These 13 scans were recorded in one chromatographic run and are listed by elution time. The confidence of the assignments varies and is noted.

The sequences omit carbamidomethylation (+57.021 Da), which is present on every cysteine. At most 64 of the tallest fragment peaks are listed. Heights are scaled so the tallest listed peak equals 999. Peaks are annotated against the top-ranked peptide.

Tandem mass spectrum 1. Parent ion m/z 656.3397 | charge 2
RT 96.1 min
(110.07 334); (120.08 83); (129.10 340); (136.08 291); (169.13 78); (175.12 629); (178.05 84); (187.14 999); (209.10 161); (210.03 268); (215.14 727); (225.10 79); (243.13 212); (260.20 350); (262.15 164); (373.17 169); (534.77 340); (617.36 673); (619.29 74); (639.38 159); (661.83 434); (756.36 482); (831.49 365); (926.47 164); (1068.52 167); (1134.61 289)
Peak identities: y1 +R at 175.12 | y2 +S at 262.15 | y5 +LDE at 619.29 | y6 +H at 756.36 | y8 +GL at 926.47 | y10 +AA at 1068.52 | y10²⁺ at 534.77 | b2 +LE at 243.13 | a2 at 215.14 | imm H at 110.07
First choice: LEAAGLHLDESR picked at isotope +1
P(correct): 0.99
Alternative assignments: none in contention
Protein match: DNA-binding response regulator (PP_2347, Q88KE3)
Order not fixed by the main ion series: L1-E2, G5-L6, L8-E10

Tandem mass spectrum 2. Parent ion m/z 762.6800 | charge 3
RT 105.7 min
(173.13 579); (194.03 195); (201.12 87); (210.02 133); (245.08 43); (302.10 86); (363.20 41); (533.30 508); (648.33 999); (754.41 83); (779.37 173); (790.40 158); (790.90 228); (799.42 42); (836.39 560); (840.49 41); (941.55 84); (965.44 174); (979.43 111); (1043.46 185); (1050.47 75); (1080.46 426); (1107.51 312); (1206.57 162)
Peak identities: y3 +STR at 363.20 | y5 +GL at 533.30 | y6 +N(+0.98) at 648.33 | y7 +M at 779.37 | y8 +G at 836.39 | y9 +E at 965.44 | y10 +D at 1080.46 | y19²⁺ at 1043.46 | b2 +SI at 201.12 | b8 at 979.43 | b9 +A at 1050.47 | b10 +G at 1107.51 | b11 +V at 1206.57 | a2 at 173.13 | int. DE at 245.08 | int. DEG at 302.10
First choice: SIQEYRDSAGVDEGMN(+0.98)GLSTR
P(correct): 0.99
Alternative assignments: none in contention
Precursor mass error: -2.1 ppm
Protein match: Protein kinase (yeaG, Q88QU0)
Order not fixed by the main ion series: S1-I2, Q3-S8, G17-L18, S19-R21

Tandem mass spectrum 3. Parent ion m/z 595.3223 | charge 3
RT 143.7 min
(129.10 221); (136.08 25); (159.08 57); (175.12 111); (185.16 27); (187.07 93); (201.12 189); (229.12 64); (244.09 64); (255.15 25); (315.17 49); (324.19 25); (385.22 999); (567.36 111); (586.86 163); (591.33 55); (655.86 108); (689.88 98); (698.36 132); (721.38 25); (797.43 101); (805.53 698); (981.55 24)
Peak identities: y1 +R at 175.12 | y8 at 981.55 | y10²⁺ +SI at 591.33 | y11²⁺ +E at 655.86 | y12²⁺ +M at 721.38 | b2 +EV at 229.12 | b3-H2O at 324.19 | a2 at 201.12
First choice: EVLMESIDIHELKAR picked at isotope +1
P(correct): 0.90
Alternative assignments: none in contention
Protein match: Fumarate hydratase class I (PP_0897, Q88PF3)
Order not fixed by the main ion series: E1-V2, S6-I7, D8-A14

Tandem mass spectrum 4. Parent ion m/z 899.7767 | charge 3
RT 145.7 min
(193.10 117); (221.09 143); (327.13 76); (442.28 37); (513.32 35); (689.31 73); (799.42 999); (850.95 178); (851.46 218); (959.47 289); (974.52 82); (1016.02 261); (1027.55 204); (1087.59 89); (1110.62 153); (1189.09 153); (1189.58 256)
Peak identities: y4 at 442.28 | y5 +A at 513.32 | y10 at 1027.55 | y16²⁺ at 850.95 | y18²⁺ +GC at 959.47 | y19²⁺ +L at 1016.02 | y22²⁺ +SCV at 1189.09 | b2 +GY at 221.09 | a2 at 193.10 | y16²⁺ iso1 at 851.46
First choice: GYVSCVLGCPYEGKVSAEQVAPVAR picked at isotope +1
P(correct): 0.90
Alternative assignments: none in contention
Protein match: hydroxymethylglutaryl-CoA lyase (mvaB, Q88H25)
Order not fixed by the main ion series: G1-Y2, S4-V6, G8-C9, P10-V15, S16-V20, P22-R25

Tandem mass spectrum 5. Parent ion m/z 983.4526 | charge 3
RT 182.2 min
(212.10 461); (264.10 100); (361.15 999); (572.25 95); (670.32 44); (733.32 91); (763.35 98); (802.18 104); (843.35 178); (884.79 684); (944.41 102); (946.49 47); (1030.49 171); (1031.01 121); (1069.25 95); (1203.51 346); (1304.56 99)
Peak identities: y2 +NM at 264.10 | y3 +P at 361.15 | y12 at 1203.51 | y13 +T at 1304.56 | b6 at 733.32 | b10²⁺ at 572.25 | b12-H2O²⁺ at 670.32 | b13-H2O²⁺ at 763.35 | int. PN at 212.10
First choice: TCDIKDPAQNITWVTPEGAGGPNYPNM picked at isotope +2
P(correct): 0.60
Alternative assignments: none in contention

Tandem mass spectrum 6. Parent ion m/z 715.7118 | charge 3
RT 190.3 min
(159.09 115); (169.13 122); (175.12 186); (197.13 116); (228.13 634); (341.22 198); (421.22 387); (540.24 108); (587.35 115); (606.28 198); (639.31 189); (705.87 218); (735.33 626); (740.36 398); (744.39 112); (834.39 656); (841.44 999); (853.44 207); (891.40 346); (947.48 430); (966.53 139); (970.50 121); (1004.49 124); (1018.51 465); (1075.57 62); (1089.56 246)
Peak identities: y1 +R at 175.12 | y6 at 744.39 | y7 +P at 841.44 | y7²⁺ at 421.22 | y8 +E at 970.50 | b10 at 1075.57 | imm W at 159.09
First choice: SRFGWGLTVAVEPPELETR picked at isotope +1
P(correct): 0.90
Alternative assignments: none in contention
Protein match: Chromosomal replication initiator protein DnaA (dnaA, P0A116)
Order not fixed by the main ion series: S1-A10, P14-T18
Probably co-isolated: TQGQEAGLPTPVIITVYSDR [z=3] - y4 at 540.24 | y5 at 639.31 | y6 at 740.36 | y7 at 853.44 | y8 at 966.53

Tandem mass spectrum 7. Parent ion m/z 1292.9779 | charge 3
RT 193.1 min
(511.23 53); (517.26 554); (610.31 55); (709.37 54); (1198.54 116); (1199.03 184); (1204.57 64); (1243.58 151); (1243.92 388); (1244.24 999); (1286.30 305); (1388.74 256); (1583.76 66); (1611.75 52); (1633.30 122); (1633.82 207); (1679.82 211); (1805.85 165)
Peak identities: y5 at 517.26 | y15 at 1611.75 | y22²⁺ at 1199.03 | y30²⁺ at 1583.76 | y31²⁺ +V at 1633.30 | b4 at 511.23 | b5 +V at 610.31 | b6 +V at 709.37 | b31²⁺ at 1679.82 | precursor-H2O³⁺ at 1286.30
First choice: EIMHVVSGALTVKLPGSDNWETFN(+0.98)AGDKFNVPADSK picked at isotope +2
P(correct): 0.30
Alternative assignments: EIMHVVSGALTVKLPGSDNWETFNAGDKFN(+0.98)VPADSK picked at isotope +2, probability 0.15; EIMHVVSGALTVKLPGSDN(+0.98)WETFNAGDKFNVPADSK picked at isotope +2, probability 0.10

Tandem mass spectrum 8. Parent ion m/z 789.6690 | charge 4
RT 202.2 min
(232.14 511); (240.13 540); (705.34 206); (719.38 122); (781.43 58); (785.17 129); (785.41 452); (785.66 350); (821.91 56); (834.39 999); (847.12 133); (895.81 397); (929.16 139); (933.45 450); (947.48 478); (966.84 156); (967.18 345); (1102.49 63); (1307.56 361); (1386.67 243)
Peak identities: y2 +GR at 232.14 | y6 at 705.34 | y7 +E at 834.39 | y8 +V at 933.45 | y12 at 1386.67 | y15²⁺ +AGK at 821.91 | y24³⁺ at 895.81 | y26³⁺ +NV at 966.84 | b2-H2O at 240.13 | precursor-H2O⁴⁺ at 785.17 | precursor-NH3⁴⁺ at 785.41 | precursor-NH3⁴⁺ iso1 at 785.66 | y26³⁺ iso1 at 967.18
First choice: EKNVFLQLNADKIAGKPENIVENMIN(+0.98)GR
P(correct): 0.90
Alternative assignments: none in contention
Precursor mass error: +0.8 ppm
Protein match: Elongation factor Ts (tsf, Q88MH9)
Order not fixed by the main ion series: E1-K2, N3-V4, F5-I13, A14-K16, P17-I20, N23-N26, G27-R28

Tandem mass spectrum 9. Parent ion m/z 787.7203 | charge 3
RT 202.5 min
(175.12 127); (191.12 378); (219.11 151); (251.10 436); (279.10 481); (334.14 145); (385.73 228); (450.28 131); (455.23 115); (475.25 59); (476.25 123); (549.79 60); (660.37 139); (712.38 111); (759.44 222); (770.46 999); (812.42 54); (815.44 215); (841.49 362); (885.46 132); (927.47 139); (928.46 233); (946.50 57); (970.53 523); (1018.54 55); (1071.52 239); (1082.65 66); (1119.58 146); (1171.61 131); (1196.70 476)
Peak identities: y1 +R at 175.12 | y3 +FK at 450.28 | y6 +HLD at 815.44 | y9 +NEL at 1171.61 | y14²⁺ at 885.46 | y17²⁺ +DEQ at 1071.52 | b2 +FA at 219.11 | b3 +D at 334.14 | y5-H2O at 660.37 | y13-NH3²⁺ at 812.42 | a2 at 191.12
First choice: FADEQEQDLLNELHLDFKR picked at isotope +1
P(correct): 0.90
Alternative assignments: none in contention
Protein match: Carboxy-S-adenosyl-L-methionine synthase (cmoA, Q88MX7)
Order not fixed by the main ion series: F1-A2, E4-Q5, E6-L10, N11-L13, H14-D16, F17-K18

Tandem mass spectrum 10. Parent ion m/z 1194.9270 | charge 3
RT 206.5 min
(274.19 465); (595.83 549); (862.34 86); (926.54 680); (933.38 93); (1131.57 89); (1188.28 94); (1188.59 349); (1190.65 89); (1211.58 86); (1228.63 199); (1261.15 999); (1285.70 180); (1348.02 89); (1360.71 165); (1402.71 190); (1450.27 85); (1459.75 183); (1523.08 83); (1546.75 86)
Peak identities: y10 at 1190.65 | y10²⁺ at 595.83 | y23²⁺ at 1261.15 | y25²⁺ +AK at 1360.71 | b8 at 862.34 | b9 +A at 933.38 | precursor-H2O³⁺ at 1188.59
First choice: DMLAACEAAKPCDLFIASAAVADYRPEVVATQK picked at isotope +1
P(correct): 0.60
Alternative assignments: none in contention

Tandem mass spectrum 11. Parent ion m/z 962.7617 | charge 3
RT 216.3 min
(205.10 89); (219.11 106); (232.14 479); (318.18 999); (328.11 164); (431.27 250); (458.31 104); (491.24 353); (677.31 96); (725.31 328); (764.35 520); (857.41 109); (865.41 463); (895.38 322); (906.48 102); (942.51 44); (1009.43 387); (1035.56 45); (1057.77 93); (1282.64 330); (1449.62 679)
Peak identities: y2 +GR at 232.14 | y4 +CV at 491.24 | y5 +W at 677.31 | y6 +S at 764.35 | y8 +NM at 1009.43 | y12 at 1449.62 | y12²⁺ at 725.31 | b2 +GF at 205.10 | b3 +I at 318.18 | b4 +I at 431.27 | int. PDD at 328.11
First choice: GFIIVGQDTDGSMNPDDLNMSWCVGR picked at isotope +2
P(correct): 0.85
Alternative assignments: none in contention
Protein match: Sarcosine oxidase subunit alpha (soxA, Q88R09)
Order not fixed by the main ion series: G1-F2, V5-N14, P15-L18, N19-M20, C23-V24, G25-R26

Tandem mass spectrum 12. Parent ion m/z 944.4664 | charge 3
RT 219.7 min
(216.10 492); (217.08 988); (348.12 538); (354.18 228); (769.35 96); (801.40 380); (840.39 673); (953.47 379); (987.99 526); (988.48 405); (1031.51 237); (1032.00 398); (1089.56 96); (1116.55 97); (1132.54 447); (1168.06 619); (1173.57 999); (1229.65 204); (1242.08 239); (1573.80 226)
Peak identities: y6 at 769.35 | y7 +A at 840.39 | y8 +I at 953.47 | y9 +Y at 1116.55 | y10 +G at 1173.57 | b7 at 801.40 | int. PQQ at 354.18
First choice: ADKNLQMPQQAGFNLGYIAYNVMDK picked at isotope +2
P(correct): 0.70
Alternative assignments: ADKNLQMPQQAGFN(+0.98)LGYIAYNVMDK picked at isotope +1, probability 0.10
Protein match: Dipeptide ABC transporter-periplasmic binding protein (dppA-III, Q88PG5)

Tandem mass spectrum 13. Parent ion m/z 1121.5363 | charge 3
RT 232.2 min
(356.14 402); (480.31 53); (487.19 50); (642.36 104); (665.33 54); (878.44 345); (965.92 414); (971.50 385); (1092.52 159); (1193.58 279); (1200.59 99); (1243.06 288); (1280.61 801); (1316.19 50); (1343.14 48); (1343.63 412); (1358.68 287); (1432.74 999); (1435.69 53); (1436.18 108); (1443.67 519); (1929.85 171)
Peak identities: y7 at 665.33 | y9 +NV at 878.44 | y11 +DV at 1092.52 | y12 +T at 1193.58 | y13 +S at 1280.61 | y14 +Y at 1443.67 | y18 at 1929.85 | b14 at 1432.74 | int. PEE at 356.14 | int. PEEM at 487.19
First choice: LPDGSGFKVFLEAAPEEMYSTDVNVSAAAMSK picked at isotope +1
P(correct): 0.60
Alternative assignments: none in contention

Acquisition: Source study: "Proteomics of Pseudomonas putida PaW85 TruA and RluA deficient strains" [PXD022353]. Sample organism: Pseudomonas putida KT2440. The study asks how loss of the tRNA pseudouridine synthases TruA or RluA changes the proteome of Pseudomonas putida, in relation to an elevated mutation frequency. Wild-type, truA deletion and rluA deletion strains were grown in three independent cultures each to mid-log phase and compared by label-free whole-cell proteomics. Sample details: strain: PaW85 (KT2440 isogenic); material: whole cells; genotype: truA deletion; medium: M9 glucose + casamino acids; time: mid-log phase. The protein sample was treated with trypsin for digestion. Note that the instrument was LTQ Orbitrap XL.